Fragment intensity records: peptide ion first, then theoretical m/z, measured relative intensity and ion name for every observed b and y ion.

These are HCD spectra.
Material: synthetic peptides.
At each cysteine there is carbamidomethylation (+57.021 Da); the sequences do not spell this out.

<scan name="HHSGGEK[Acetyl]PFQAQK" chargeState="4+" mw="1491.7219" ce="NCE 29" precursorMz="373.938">
<mz_values>147.113 210.093 238.604 259.121 275.125 275.171 303.125 311.171 346.208 359.698 362.157 388.178 419.179 436.704 474.267 476.200 605.243 621.336 718.388 775.348</mz_values>
<intensity_values>29 2 6 7 46 10 42 3 32 2 6 100 4 6 25 16 21 9 8 30</intensity_values>
<ion>"y(1)+" "b(4)++" "b(5)++" "b(7)+++" "b(2)+" "y(2)+" "b(6)++" "y(5)++" "y(3)+" "y(6)++" "b(3)+" "b(7)++" "b(4)+" "b(8)++" "y(4)+" "b(5)+" "b(6)+" "y(5)+" "y(6)+" "b(7)+"</ion>
</scan>

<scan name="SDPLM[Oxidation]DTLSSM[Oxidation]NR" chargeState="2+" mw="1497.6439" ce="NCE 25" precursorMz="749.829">
<mz_values>289.162 300.119 413.203 436.197 523.229 543.731 560.238 610.261 648.800 675.265 706.313 723.345 776.313 824.393 889.397 939.420 1086.455 1199.539</mz_values>
<intensity_values>1 4 4 1 5 1 4 12 100 1 2 5 2 5 3 9 9 2</intensity_values>
<ion>"y(2)+" "b(3)+" "b(4)+" "y(3)+" "y(4)+" "y(9)++" "b(5)+" "y(5)+" "y(11)++" "b(6)+" "y(12)++" "y(6)+" "b(7)+" "y(7)+" "b(8)+" "y(8)+" "y(9)+" "y(10)+"</ion>
</scan>

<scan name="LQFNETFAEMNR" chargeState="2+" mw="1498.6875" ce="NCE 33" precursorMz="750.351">
<mz_values>175.119 242.150 289.162 389.218 420.202 503.261 549.245 620.282 632.304 767.350 868.398 997.441 1111.484 1258.552 1386.611</mz_values>
<intensity_values>11 70 7 7 17 1 14 28 2 33 47 23 41 100 1</intensity_values>
<ion>"y(1)+" "b(2)+" "y(2)+" "b(3)+" "y(3)+" "b(4)+" "y(4)+" "y(5)+" "b(5)+" "y(6)+" "y(7)+" "y(8)+" "y(9)+" "y(10)+" "y(11)+"</ion>
</scan>

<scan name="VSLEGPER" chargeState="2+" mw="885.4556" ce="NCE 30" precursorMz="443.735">
<mz_values>175.119 187.108 300.192 350.685 401.214 429.234 458.236 587.278 700.362 787.394</mz_values>
<intensity_values>11 26 2 6 10 1 99 84 75 100</intensity_values>
<ion>"y(1)+" "b(2)+" "b(3)+" "y(6)++" "y(3)+" "b(4)+" "y(4)+" "y(5)+" "y(6)+" "y(7)+"</ion>
</scan>

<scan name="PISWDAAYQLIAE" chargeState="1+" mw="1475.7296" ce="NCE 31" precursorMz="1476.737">
<mz_values>211.144 219.098 298.176 484.255 599.282 670.320 741.357 904.420 1032.479 1145.563 1258.647</mz_values>
<intensity_values>26 5 52 23 100 46 66 39 51 43 9</intensity_values>
<ion>"b(2)+" "y(2)+" "b(3)+" "b(4)+" "b(5)+" "b(6)+" "b(7)+" "b(8)+" "b(9)+" "b(10)+" "b(11)+"</ion>
</scan>

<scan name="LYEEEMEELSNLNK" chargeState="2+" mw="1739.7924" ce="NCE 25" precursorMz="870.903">
<mz_values>147.113 261.156 277.155 374.240 406.197 488.283 535.240 575.315 664.282 688.399 732.830 795.323 814.361 817.441 924.366 946.484 1053.408 1077.525 1166.492 1206.567 1335.610 1464.652 1480.651 1627.716</mz_values>
<intensity_values>14 31 73 12 29 35 27 73 22 37 12 13 11 49 6 75 16 83 18 59 66 100 4 4</intensity_values>
<ion>"y(1)+" "y(2)+" "b(2)+" "y(3)+" "b(3)+" "y(4)+" "b(4)+" "y(5)+" "b(5)+" "y(6)+" "y(12)++" "b(6)+" "y(13)++" "y(7)+" "b(7)+" "y(8)+" "b(8)+" "y(9)+" "b(9)+" "y(10)+" "y(11)+" "y(12)+" "b(12)+" "y(13)+"</ion>
</scan>

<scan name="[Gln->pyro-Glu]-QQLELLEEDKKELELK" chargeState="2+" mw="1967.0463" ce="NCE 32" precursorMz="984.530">
<mz_values>147.113 240.098 260.197 353.182 389.239 482.225 502.324 595.309 630.838 631.366 687.380 708.393 743.922 759.461 808.443 864.985 887.556 1131.626 1260.668 1337.695 1373.752 1466.737 1486.836 1579.821</mz_values>
<intensity_values>21 29 26 80 8 100 12 32 4 12 6 10 11 10 5 5 13 15 28 4 23 4 9 3</intensity_values>
<ion>"y(1)+" "b(2)+" "y(2)+" "b(3)+" "y(3)+" "b(4)+" "y(4)+" "b(5)+" "y(10)++" "y(5)+" "y(11)++" "b(6)+" "y(12)++" "y(6)+" "y(13)++" "y(14)++" "y(7)+" "y(9)+" "y(10)+" "b(11)+" "y(11)+" "b(12)+" "y(12)+" "b(13)+"</ion>
</scan>

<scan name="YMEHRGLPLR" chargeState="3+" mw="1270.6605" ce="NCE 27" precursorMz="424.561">
<mz_values>175.119 193.132 295.111 356.235 385.256 424.764 444.213 489.286 554.806</mz_values>
<intensity_values>6 1 4 4 10 38 3 88 100</intensity_values>
<ion>"y(1)+" "y(3)++" "b(2)+" "y(6)++" "y(3)+" "y(7)++" "b(7)++" "y(8)++" "y(9)++"</ion>
</scan>

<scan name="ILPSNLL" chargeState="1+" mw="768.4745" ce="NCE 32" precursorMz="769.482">
<mz_values>227.175 245.186 324.228 359.229 446.261 525.303 543.314 638.387 656.398</mz_values>
<intensity_values>8 3 2 5 4 22 100 8 7</intensity_values>
<ion>"b(2)+" "y(2)+" "b(3)+" "y(3)+" "y(4)+" "b(5)+" "y(5)+" "b(6)+" "y(6)+"</ion>
</scan>

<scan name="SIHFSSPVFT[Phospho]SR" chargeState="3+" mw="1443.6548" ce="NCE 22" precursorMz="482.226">
<mz_values>175.119 201.123 262.151 295.620 330.161 338.182 378.687 393.681 428.222 443.165 485.251 572.283 590.233 659.315 689.302 786.355 855.436 873.387</mz_values>
<intensity_values>5 10 10 25 3 4 100 53 7 8 4 7 87 51 14 7 19 3</intensity_values>
<ion>"y(1)+" "b(2)+" "y(2)+" "y(4)++" "b(6)++" "b(3)+" "b(7)++" "y(6)++" "b(8)++" "y(3)+" "b(4)+" "b(5)+" "y(4)+" "b(6)+" "y(5)+" "y(6)+" "b(8)+" "y(7)+"</ion>
</scan>

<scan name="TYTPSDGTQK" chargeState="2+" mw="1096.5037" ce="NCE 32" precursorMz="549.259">
<mz_values>147.113 265.118 366.166 366.680 417.204 433.241 548.267 635.299 732.352 833.400</mz_values>
<intensity_values>3 47 9 23 14 17 6 18 100 50</intensity_values>
<ion>"y(1)+" "b(2)+" "b(3)+" "y(7)++" "y(8)++" "y(4)+" "y(5)+" "y(6)+" "y(7)+" "y(8)+"</ion>
</scan>

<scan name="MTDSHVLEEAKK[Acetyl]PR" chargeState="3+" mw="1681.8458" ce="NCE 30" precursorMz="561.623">
<mz_values>175.119 221.642 233.095 272.172 285.690 321.208 336.145 348.122 385.730 435.154 442.277 450.251 506.793 521.729 556.327 570.372 572.213 624.857 641.409 668.373 671.282 706.348 725.886 770.452 776.410 784.366 899.495 913.408 1012.579 1042.451 1111.647</mz_values>
<intensity_values>3 1 15 23 7 27 1 4 5 1 28 5 11 2 20 22 7 30 17 40 8 1 84 15 100 3 19 5 32 6 10</intensity_values>
<ion>"y(1)+" "y(3)++" "b(2)+" "y(2)+" "y(4)++" "y(5)++" "b(6)++" "b(3)+" "y(6)++" "b(4)+" "y(3)+" "y(7)++" "y(8)++" "b(9)++" "y(9)++" "y(4)+" "b(5)+" "y(10)++" "y(5)+" "y(11)++" "b(6)+" "b(12)++" "y(12)++" "y(6)+" "y(13)++" "b(7)+" "y(7)+" "b(8)+" "y(8)+" "b(9)+" "y(9)+"</ion>
</scan>

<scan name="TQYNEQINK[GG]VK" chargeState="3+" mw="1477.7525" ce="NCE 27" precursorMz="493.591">
<mz_values>147.113 230.114 246.181 301.685 358.227 393.177 486.777 488.319 507.220 543.799 602.362 625.330 636.262 715.446 764.321 843.505 877.405 972.547 1086.590</mz_values>
<intensity_values>12 38 17 4 6 10 2 23 16 3 100 16 22 41 18 6 2 5 1</intensity_values>
<ion>"y(1)+" "b(2)+" "y(2)+" "y(4)++" "y(5)++" "b(3)+" "y(7)++" "y(3)+" "b(4)+" "y(8)++" "y(4)+" "y(9)++" "b(5)+" "y(5)+" "b(6)+" "y(6)+" "b(7)+" "y(7)+" "y(8)+"</ion>
</scan>

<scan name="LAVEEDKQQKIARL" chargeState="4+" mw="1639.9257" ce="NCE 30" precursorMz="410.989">
<mz_values>132.102 185.128 288.203 328.882 359.240 367.224 428.772 453.253 472.324 486.275 492.819 509.954 550.333 600.419 614.854 679.375 728.478 728.910 856.536 984.631 1099.658</mz_values>
<intensity_values>21 13 4 2 20 2 1 7 23 21 19 13 21 11 39 100 10 5 10 2 2</intensity_values>
<ion>"y(1)+" "b(2)+" "y(2)+" "y(8)+++" "y(3)+" "y(9)+++" "y(7)++" "y(11)+++" "y(4)+" "y(12)+++" "y(8)++" "y(13)+++" "y(9)++" "y(5)+" "y(10)++" "y(11)++" "y(6)+" "y(12)++" "y(7)+" "y(8)+" "y(9)+"</ion>
</scan>